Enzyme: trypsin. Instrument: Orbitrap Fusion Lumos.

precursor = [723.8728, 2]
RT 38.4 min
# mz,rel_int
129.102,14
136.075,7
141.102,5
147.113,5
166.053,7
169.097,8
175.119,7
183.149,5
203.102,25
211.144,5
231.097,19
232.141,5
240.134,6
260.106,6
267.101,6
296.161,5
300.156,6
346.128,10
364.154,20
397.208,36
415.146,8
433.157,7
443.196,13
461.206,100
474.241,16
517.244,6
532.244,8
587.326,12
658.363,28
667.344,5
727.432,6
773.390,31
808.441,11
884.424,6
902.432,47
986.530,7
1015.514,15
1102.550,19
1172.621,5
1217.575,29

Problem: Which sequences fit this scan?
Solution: MQKEITALAPPTM[Oxidation]
Posterior probability: 0.99

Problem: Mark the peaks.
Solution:
* 166.053 = y1
* 267.101 = y2
* 364.154 = y3
* 461.206 = y4
* 532.244 = y5
* 260.106 = b2
* 517.244 = b4
* 986.530 = b9
* 203.102 = y2-CH4SO
* 300.156 = y3-CH4SO
* 397.208 = y4-CH4SO
* 443.196 = y4-H2O
* 296.161 = int(PPT)

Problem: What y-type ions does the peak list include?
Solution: y1, y2, y3, y4 and y5.

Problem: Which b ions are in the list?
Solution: b2, b4 and b9.

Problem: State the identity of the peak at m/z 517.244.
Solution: The peak at m/z 517.244 is b4: the first 4 residues (MQKE), charge 1+.